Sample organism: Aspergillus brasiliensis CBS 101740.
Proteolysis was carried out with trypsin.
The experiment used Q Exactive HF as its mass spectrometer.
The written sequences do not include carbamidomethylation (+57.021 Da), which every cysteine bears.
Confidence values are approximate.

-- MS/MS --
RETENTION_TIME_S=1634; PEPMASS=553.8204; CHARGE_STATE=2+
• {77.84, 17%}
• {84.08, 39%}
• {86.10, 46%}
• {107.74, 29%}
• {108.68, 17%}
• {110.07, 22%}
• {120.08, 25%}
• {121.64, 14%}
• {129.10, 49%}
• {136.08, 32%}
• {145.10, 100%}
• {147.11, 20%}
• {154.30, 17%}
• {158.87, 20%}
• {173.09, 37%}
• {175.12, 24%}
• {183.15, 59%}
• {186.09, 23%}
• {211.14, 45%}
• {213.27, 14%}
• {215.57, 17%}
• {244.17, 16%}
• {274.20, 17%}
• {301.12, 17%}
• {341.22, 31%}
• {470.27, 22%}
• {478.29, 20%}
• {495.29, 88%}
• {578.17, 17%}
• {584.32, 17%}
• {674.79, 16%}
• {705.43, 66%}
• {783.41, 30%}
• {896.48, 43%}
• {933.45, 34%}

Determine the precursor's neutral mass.
Evaluating 2 × (m/z − 1.00728) gives 1105.626 Da.

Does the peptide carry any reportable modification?
None.

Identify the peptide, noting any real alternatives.
PLLAQNPTPR
Confidence: 0.99

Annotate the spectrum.
175.12,y1
470.27,y4
584.32,y5
783.41,y7
211.14,b2
183.15,a2
86.10,L/I immonium
Probable second peptide in the scan: ANDTPLPGPPK (2+, m/z 553.80): y1 147.11, b2 186.09, y2 244.17, b3 301.12, y3 341.22, y5 495.29, y7 705.43